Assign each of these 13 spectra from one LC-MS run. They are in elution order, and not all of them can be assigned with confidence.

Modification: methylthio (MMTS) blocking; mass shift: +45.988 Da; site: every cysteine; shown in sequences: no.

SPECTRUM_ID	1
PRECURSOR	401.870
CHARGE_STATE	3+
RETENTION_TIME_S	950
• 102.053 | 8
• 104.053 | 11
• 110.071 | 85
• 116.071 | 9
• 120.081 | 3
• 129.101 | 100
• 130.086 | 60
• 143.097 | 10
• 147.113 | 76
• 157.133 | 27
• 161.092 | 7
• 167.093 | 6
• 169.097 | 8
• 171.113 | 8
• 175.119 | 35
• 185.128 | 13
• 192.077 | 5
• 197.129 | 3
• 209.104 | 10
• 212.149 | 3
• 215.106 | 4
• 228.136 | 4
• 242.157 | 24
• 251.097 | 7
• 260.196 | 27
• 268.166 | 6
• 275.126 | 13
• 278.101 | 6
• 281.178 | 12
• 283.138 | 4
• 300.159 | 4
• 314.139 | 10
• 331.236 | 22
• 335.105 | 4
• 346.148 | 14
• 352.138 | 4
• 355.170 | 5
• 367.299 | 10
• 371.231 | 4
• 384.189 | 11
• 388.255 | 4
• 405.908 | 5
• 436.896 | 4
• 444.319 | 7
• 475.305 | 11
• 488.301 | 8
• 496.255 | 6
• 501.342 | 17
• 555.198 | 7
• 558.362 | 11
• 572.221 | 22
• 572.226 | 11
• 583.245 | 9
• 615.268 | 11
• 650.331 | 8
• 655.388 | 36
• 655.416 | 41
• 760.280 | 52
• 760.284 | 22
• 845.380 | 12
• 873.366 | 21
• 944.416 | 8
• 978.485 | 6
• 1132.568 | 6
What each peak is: 147.113 y1 +K, 260.196 y2 +L, 331.236 y3 +A, 444.319 y4 +L, 501.342 y5 +G, 1132.568 y10, 209.104 b2 +AH, 572.221 b5 +HED[Dehydrated], 352.138 b6++ +M, 760.284 b7 +G, 873.366 b8 +L, 944.416 b9 +A, 129.101 y1-H2O, 130.086 y1-NH3, 978.485 y9-NH3, 845.380 a8, 104.053 Imm-M, 110.071 Imm-H
Match: AHHED[Dehydrated]MGLALK
How sure: weak, 55%
Alternatives: AHHE[Dehydrated]DMGLALK (very weak, 35%)
Protein: Vitellogenin (EOD39_12989, A0A662YPP2) | Residues: 468-478

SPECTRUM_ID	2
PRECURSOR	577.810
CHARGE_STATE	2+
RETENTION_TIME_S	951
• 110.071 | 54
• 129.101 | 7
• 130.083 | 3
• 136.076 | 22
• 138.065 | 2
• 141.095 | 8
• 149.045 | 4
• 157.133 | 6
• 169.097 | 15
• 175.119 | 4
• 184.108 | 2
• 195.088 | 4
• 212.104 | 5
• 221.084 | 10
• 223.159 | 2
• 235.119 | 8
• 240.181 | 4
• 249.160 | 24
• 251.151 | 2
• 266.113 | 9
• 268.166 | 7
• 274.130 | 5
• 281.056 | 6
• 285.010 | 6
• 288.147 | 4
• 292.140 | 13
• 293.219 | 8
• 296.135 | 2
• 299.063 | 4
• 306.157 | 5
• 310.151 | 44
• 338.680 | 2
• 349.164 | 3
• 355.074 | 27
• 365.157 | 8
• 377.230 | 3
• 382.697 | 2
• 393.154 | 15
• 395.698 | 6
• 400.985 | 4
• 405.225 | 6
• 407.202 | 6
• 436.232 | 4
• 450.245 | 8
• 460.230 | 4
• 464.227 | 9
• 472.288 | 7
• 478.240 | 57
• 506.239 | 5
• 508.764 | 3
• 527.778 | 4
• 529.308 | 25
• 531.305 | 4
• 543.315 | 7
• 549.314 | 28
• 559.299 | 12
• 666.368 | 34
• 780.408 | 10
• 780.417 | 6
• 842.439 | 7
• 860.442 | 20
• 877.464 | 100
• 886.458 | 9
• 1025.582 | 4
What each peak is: 175.119 y1 +R, 472.288 y4 +PLS, 529.308 y5 +G, 666.368 y6 +H, 780.408 y7 +N, 877.464 y8 +P, 860.442 y8-NH3, 249.160 a2, 184.108 int(PN-CO), 195.088 int(HG), 212.104 int(PN), 268.166 int(GPL), 292.140 int(HGP), 349.164 int(PNH), 405.225 int(HGPL), 110.071 Imm-H, 136.076 Imm-Y
Match: YIPNHGPLSR picked at isotope +1
How sure: very strong, 99%
Alternatives: nothing close
Bonds covered: 6 of 9

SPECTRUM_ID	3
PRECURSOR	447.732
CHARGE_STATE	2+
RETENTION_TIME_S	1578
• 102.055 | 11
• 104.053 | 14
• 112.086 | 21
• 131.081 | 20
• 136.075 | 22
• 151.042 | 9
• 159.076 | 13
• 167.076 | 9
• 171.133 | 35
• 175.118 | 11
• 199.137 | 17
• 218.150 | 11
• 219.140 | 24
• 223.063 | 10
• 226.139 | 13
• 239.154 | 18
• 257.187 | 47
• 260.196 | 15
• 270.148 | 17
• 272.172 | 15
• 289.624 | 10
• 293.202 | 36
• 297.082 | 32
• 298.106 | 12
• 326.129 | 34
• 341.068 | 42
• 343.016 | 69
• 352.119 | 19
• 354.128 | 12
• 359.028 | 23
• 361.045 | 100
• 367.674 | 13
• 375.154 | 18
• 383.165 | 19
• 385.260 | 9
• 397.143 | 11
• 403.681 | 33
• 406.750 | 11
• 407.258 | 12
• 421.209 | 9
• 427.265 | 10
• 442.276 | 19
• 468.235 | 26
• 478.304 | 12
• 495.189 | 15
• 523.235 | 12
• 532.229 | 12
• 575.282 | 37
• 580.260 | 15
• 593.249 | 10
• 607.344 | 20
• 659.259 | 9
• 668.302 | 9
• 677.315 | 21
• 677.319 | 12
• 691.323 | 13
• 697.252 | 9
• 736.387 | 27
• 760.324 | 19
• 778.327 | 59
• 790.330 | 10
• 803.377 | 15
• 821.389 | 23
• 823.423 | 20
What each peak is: 260.196 y2 +LK, 407.258 y3 +F, 478.304 y4 +A, 607.344 y5 +E, 736.387 y6 +E, 823.423 y7 +S, 159.076 b2 +AS, 131.081 a2, 102.055 Imm-E
Match: ASEEAFLK
How sure: strong, 85%
Alternatives: other (very weak, 15%)
Bonds covered: 6 of 7

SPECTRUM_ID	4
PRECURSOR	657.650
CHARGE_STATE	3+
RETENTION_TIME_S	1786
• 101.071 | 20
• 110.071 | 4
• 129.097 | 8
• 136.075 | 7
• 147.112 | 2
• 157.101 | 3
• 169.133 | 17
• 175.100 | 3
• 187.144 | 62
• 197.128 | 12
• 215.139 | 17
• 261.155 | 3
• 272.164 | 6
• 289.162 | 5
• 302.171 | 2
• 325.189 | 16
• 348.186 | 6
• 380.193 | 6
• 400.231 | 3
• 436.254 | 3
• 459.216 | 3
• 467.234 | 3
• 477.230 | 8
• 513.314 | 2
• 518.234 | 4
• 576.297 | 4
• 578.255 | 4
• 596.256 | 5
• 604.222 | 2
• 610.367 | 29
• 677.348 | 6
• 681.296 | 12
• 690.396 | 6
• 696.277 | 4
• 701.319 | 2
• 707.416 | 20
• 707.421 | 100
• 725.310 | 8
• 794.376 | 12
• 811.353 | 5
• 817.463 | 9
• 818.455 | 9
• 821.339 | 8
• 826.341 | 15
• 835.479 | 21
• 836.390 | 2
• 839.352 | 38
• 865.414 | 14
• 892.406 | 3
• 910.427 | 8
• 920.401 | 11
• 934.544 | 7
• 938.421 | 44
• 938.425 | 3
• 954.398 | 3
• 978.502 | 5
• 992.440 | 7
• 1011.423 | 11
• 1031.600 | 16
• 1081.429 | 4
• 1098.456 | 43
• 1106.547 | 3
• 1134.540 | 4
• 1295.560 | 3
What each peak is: 289.162 y2 +NR, 518.234 y4 +ND, 681.296 y5 +Y, 794.376 y6 +I, 865.414 y7 +A, 978.502 y8 +I, 1106.547 y9 +Q, 701.319 b7, 992.440 b9 +YQ, 101.071 Imm-Q, 136.075 Imm-Y
Match: SDGKQQGYQIAIYNDNR picked at isotope +1
How sure: strong, 90%
Alternatives: nothing close
Bonds covered: 8 of 16 | Protein: Vitellogenin (EOD39_12989, A0A662YPP2) | Residues: 1176-1192

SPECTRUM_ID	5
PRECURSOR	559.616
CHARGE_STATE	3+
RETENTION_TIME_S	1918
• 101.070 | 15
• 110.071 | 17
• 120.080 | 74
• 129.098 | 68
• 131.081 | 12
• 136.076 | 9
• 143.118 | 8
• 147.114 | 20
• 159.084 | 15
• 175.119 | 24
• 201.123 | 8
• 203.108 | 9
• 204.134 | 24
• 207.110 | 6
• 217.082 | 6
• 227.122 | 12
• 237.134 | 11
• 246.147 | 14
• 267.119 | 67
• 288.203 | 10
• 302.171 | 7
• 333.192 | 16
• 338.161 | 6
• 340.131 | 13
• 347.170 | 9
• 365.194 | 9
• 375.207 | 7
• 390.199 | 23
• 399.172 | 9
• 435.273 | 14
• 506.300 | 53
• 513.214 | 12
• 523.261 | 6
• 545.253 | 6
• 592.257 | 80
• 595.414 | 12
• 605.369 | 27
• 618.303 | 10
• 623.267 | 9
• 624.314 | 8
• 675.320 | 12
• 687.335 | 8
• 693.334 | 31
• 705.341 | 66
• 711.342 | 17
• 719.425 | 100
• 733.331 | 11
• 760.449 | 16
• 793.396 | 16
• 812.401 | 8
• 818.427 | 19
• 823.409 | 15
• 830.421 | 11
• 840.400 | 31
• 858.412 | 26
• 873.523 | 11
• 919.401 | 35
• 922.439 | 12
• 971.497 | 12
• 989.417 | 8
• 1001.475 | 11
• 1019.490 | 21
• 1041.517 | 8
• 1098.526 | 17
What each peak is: 147.114 y1 +K, 204.134 y2 +G, 390.199 y4 +GE, 592.257 y6 +SD, 705.341 y7 +L, 818.427 y8 +L, 237.134 b2 +VH, 365.194 b3 +Q, 523.261 b5 +TG, 624.314 b6 +T, 711.342 b7 +S, 858.412 b8 +F, 971.497 b9 +L, 687.335 y7-H2O, 693.334 b7-H2O, 347.170 b7-H2O++, 840.400 b8-H2O, 830.421 a8, 101.070 Imm-Q, 110.071 Imm-H, 120.080 Imm-F
Match: VHQTGTSFLLSDGEGK picked at isotope +1
How sure: very strong, 99%
Alternatives: nothing close
Bonds covered: 11 of 15

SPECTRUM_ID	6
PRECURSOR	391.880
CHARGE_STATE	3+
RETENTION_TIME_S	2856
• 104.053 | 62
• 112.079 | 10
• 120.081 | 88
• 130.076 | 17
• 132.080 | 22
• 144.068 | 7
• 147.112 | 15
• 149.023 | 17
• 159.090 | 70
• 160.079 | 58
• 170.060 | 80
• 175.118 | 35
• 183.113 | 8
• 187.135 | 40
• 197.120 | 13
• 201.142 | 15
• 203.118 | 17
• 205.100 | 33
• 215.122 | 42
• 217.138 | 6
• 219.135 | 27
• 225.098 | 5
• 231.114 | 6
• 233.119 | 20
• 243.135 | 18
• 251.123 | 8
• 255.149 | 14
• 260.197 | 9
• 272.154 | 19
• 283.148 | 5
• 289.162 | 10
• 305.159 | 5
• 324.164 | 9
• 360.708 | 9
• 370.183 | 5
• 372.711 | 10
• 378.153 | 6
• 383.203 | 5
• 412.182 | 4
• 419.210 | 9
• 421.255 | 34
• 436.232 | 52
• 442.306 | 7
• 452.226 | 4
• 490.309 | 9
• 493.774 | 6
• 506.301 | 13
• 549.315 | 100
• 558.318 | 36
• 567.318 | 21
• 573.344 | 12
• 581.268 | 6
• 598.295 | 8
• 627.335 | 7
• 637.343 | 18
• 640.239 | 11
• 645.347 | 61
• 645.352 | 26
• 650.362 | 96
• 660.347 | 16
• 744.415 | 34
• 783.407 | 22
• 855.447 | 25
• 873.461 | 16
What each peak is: 175.118 y1 +R, 421.255 y3 +VF, 558.318 y4 +H, 645.347 y5 +S, 744.415 y6 +V, 372.711 y6++, 873.461 y7 +E, 493.774 y8++ +L, 305.159 y2-NH3, 627.335 y5-H2O, 855.447 y7-H2O, 324.164 int(VSH), 120.081 Imm-F, 159.090 Imm-W
Match: WLEVSHVFR picked at isotope +1
How sure: very strong, 99%
Alternatives: nothing close
Bonds covered: 7 of 8 | Protein: F-box only protein 50 (nccrp1, A0AAD8CNP9) | Residues: 188-196

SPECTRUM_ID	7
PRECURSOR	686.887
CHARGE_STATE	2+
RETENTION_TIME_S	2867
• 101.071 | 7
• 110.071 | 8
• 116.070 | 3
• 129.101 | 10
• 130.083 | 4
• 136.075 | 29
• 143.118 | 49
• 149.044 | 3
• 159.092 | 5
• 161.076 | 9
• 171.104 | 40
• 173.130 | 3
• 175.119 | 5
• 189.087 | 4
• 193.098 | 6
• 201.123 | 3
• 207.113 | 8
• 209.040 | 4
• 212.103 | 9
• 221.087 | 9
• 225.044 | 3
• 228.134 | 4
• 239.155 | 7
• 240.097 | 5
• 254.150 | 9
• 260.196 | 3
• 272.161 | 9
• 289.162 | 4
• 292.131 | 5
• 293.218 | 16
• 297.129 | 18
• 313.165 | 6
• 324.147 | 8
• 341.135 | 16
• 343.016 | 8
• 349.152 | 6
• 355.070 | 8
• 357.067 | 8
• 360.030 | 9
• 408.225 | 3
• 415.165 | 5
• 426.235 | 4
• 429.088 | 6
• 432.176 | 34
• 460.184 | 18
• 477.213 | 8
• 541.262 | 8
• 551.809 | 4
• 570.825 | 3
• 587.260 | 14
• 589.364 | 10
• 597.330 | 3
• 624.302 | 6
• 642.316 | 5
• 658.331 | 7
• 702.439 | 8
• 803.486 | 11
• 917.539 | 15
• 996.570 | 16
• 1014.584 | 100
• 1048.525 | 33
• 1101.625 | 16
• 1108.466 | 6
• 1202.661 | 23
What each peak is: 260.196 y2 +IK, 589.364 y5 +DTL, 702.439 y6 +I, 803.486 y7 +T, 917.539 y8 +N, 1014.584 y9 +P, 1101.625 y10 +S, 1202.661 y11 +T, 272.161 b3 +AVT, 129.101 y1-H2O, 996.570 y9-H2O, 254.150 b3-H2O, 143.118 a2, 426.235 int(PNTI), 541.262 int(PNTID)
Match: AVTSPNTIDTLIK
How sure: very strong, 99%
Alternatives: nothing close
Bonds covered: 8 of 12 | Protein: Vitellogenin (E1AW13) | Residues: 1422-1434

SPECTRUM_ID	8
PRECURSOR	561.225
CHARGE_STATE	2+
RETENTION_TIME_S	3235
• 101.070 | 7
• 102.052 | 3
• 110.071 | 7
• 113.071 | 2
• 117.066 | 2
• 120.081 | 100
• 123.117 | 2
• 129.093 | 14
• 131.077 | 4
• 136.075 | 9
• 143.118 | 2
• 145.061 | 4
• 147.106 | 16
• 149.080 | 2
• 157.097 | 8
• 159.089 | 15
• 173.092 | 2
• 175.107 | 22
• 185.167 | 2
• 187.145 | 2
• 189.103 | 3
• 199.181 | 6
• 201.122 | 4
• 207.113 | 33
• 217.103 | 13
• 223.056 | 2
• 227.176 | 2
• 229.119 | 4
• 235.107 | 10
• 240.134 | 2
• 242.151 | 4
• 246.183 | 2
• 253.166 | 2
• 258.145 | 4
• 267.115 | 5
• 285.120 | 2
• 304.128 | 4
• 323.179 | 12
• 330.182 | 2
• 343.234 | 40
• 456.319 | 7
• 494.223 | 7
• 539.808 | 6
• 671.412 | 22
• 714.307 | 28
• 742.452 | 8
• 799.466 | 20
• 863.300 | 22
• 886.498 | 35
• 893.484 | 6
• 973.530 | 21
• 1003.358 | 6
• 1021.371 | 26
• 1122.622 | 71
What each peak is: 494.223 y4, 714.307 y6 +GY, 863.300 y7 +C, 1021.371 y9 +GT, 157.097 b2 +VG, 258.145 b3 +T, 1003.358 y9-H2O, 240.134 b3-H2O, 136.075 Imm-Y
Match: VGTCGYCGLR picked at isotope +1
How sure: very strong, 99%
Alternatives: nothing close
Bonds covered: 5 of 9

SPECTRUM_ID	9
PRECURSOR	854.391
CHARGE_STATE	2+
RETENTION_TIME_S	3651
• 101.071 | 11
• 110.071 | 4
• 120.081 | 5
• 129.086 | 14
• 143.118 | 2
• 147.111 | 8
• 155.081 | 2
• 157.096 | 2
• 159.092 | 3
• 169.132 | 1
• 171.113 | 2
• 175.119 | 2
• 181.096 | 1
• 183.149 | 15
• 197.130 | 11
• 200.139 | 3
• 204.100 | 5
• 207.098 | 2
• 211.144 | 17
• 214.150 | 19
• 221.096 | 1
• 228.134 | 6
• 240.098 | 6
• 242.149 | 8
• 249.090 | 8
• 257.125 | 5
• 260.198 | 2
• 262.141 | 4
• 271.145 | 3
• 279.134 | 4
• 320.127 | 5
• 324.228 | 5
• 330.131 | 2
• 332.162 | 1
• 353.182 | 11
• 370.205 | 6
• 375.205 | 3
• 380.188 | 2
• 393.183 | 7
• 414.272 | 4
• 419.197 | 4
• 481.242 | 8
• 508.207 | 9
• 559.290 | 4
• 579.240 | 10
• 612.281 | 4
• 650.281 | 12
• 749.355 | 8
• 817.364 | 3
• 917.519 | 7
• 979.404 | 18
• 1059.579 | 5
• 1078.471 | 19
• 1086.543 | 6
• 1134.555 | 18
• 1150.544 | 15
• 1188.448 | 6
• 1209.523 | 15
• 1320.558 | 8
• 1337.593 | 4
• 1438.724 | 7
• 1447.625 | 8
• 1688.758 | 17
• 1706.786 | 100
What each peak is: 147.111 y1 +K, 262.141 y2 +D, 393.183 y3 +M, 508.207 y4 +D, 579.240 y5 +A, 650.281 y6 +A, 749.355 y7 +V, 979.404 y9 +DD, 1078.471 y10 +V, 1209.523 y11 +M, 1337.593 y12 +Q, 242.149 b2 +QI, 370.205 b3 +Q, 1320.558 y12-NH3, 1447.625 y13-H2O, 353.182 b3-NH3, 481.242 b4-NH3, 612.281 b5-NH3, 101.071 a1, 330.131 int(VDD)
Match: QIQQMVDDVAADMDK picked at isotope +1
How sure: very strong, 99%
Alternatives: nothing close
Bonds covered: 12 of 14 | Protein: Ribosome-recycling factor, mitochondrial (Mrrf, A0AAD8FR75) | Residues: 237-251

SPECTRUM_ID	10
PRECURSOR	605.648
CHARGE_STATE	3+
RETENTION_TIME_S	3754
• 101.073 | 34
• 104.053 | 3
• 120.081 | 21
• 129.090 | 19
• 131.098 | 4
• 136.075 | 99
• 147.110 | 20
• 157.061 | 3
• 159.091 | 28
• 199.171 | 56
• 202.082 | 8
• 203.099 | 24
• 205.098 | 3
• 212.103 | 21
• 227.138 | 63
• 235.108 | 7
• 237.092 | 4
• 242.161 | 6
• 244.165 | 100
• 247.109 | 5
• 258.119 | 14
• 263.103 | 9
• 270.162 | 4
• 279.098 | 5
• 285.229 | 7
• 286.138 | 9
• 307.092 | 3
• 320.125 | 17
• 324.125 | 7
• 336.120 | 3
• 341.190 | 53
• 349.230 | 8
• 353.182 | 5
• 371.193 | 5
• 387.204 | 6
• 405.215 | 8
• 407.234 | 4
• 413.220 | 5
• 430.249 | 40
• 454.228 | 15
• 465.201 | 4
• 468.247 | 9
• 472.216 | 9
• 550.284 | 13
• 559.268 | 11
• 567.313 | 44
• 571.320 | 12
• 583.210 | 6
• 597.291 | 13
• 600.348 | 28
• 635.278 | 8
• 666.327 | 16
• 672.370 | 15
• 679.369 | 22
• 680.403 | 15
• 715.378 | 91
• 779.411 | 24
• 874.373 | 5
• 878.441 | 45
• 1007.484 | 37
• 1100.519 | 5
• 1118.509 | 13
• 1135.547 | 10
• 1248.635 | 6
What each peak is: 147.110 y1 +K, 244.165 y2 +P, 430.249 y3 +W, 600.348 y5 +GI, 715.378 y6 +N[Deamidated], 878.441 y7 +Y, 1007.484 y8 +E, 1135.547 y9 +Q, 1248.635 y10 +I, 567.313 b5, 680.403 b6 +I, 227.138 y2-NH3, 413.220 y3-NH3, 1118.509 y9-NH3, 559.268 y9-H2O++, 550.284 b5-NH3, 212.103 int(NP), 279.098 int(YN[Deamidated]), 286.138 int(N[Deamidated]GI), 336.120 int(YN[Deamidated]G), 353.182 int(EIQ-H2O), 371.193 int(EIQ), 454.228 int(LNPE), 468.247 int(PEIQ), 472.216 int(N[Deamidated]GIW), 597.291 int(PEIQE), 136.075 Imm-Y, 159.091 Imm-W
Match: ILNPEIQEYN[Deamidated]GIWPK
How sure: very strong, 98%
Alternatives: nothing close
Bonds covered: 9 of 14

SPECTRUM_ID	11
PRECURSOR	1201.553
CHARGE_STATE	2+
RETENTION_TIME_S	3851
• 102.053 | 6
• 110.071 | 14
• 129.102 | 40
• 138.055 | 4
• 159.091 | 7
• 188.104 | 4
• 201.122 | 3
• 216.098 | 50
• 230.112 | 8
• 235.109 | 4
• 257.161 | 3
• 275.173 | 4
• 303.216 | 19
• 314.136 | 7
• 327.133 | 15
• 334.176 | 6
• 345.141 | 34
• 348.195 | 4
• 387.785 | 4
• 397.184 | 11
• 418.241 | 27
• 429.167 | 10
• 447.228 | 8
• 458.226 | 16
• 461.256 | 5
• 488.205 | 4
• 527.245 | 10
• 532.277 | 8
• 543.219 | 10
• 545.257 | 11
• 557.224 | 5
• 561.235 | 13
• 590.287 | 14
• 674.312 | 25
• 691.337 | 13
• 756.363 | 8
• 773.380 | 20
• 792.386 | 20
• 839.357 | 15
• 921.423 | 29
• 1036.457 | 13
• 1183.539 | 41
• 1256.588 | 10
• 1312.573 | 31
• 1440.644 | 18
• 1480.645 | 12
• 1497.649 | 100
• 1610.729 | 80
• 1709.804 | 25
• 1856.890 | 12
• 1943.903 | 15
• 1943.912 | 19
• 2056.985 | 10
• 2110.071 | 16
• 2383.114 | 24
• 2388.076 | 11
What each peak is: 303.216 y2 +RK, 418.241 y3 +D, 590.287 y5 +GD, 691.337 y6 +T, 792.386 y7 +T, 921.423 y8 +E, 1036.457 y9 +D, 1183.539 y10 +F, 1312.573 y11 +E, 1497.649 y13 +GQ, 1610.729 y14 +L, 1709.804 y15 +V, 1856.890 y16 +F, 1943.903 y17 +S, 2056.985 y18 +I, 216.098 b2 +NT, 345.141 b3 +E, 458.226 b4 +I, 545.257 b5 +S, 129.102 y1-H2O, 327.133 b3-H2O, 527.245 b5-H2O, 674.312 b6-H2O, 773.380 b7-H2O, 188.104 a2, 201.122 int(IS), 235.109 int(SF), 334.176 int(SFV), 348.195 int(ISF)
Match: NTEISFVLGQEFDETTGDDRK picked at isotope +1
How sure: strong, 90%
Alternatives: nothing close
Bonds covered: 16 of 20 | Protein: Fatty acid-binding protein, heart (EOD39_16569, A0A444V5K4) | Residues: 60-80

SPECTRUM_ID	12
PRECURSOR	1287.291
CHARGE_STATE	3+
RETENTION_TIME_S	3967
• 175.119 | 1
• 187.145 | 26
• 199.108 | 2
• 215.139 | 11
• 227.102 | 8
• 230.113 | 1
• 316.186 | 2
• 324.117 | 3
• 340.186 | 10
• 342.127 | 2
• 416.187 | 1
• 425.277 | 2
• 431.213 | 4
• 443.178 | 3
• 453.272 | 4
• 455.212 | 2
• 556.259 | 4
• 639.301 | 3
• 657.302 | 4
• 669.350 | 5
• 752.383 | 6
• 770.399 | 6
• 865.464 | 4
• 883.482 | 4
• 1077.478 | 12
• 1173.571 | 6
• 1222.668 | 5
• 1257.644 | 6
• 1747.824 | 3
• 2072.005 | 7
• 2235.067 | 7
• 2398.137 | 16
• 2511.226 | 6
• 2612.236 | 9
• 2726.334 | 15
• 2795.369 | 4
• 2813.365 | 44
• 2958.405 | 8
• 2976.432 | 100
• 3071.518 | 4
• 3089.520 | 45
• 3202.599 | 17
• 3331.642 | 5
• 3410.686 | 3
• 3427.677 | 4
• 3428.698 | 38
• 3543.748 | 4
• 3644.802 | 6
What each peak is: 175.119 y1 +R, 324.117 y2 +C, 1077.478 y9, 1747.824 y16, 2072.005 y19 +RPA, 2235.067 y20 +Y, 2398.137 y21 +Y, 2511.226 y22 +I, 2612.236 y23 +T, 2726.334 y24 +N, 2813.365 y25 +S, 2976.432 y26 +Y, 3089.520 y27 +I, 3202.599 y28 +L, 3331.642 y29 +E, 3428.698 y30 +P, 3543.748 y31 +D, 3644.802 y32 +T, 215.139 b2 +TI, 316.186 b3 +T, 431.213 b4 +D, 657.302 b6 +PE, 770.399 b7 +L, 883.482 b8 +I, 2795.369 y25-H2O, 2958.405 y26-H2O, 3071.518 y27-H2O, 3410.686 y30-H2O, 639.301 b6-H2O, 752.383 b7-H2O, 865.464 b8-H2O, 187.145 a2, 199.108 int(PE-CO), 227.102 int(PE), 230.113 int(TQ), 340.186 int(PEL), 443.178 int(TDPE), 453.272 int(PELI), 455.212 int(DPEL)
Match: TITDPELIYSNTIYYRPAPGSSLTQPQSVNVECR picked at isotope +1
How sure: very strong, 98%
Alternatives: nothing close
Bonds covered: 18 of 33 | Protein: Zona pellucida sperm-binding protein 3 (AOXY_G29613, A0AAD8FTQ6) | Residues: 196-229

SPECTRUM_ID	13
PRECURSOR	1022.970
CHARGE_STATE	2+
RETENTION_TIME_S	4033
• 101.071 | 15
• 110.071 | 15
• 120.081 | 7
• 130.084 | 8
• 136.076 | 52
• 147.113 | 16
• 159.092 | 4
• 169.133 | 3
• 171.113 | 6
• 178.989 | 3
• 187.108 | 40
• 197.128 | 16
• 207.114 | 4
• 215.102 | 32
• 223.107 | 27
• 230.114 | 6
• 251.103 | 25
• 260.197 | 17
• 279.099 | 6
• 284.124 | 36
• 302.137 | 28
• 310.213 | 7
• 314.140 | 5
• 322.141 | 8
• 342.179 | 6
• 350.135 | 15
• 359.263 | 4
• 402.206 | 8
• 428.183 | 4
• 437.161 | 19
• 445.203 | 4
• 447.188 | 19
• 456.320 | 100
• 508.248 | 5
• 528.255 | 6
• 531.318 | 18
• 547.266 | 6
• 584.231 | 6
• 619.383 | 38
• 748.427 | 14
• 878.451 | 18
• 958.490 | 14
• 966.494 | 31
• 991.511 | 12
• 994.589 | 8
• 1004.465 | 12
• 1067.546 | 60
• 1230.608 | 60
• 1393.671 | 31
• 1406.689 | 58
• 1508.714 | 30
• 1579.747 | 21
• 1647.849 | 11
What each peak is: 147.113 y1 +K, 260.197 y2 +I, 359.263 y3 +V, 456.320 y4 +P, 619.383 y5 +Y, 748.427 y6 +E, 966.494 y8 +SM, 1067.546 y9 +T, 1230.608 y10 +Y, 1393.671 y11 +Y, 1508.714 y12 +D, 1579.747 y13 +A, 215.102 b2 +DV, 302.137 b3 +S, 130.084 y1-NH3, 284.124 b3-H2O, 447.188 b4-H2O, 187.108 a2, 169.133 int(PV-CO), 197.128 int(PV), 223.107 int(SY-CO), 251.103 int(SY), 279.099 int(DY), 310.213 int(PVI), 322.141 int(SYA), 350.135 int(YAD), 428.183 int(YYT), 136.076 Imm-Y
Match: DVSYADYYTSMEYPVIK picked at isotope +1
How sure: very strong, 99%
Alternatives: nothing close
Bonds covered: 14 of 16 | Protein: Zona pellucida sperm-binding protein 4-like (ZP4, A0AAD8CFI5) | Residues: 245-261

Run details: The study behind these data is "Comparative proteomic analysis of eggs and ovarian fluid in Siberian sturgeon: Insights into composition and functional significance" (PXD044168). Origin (species): Acipenser baerii. Enzymatic digestion was performed using trypsin. MS used: Orbitrap Exploris 480.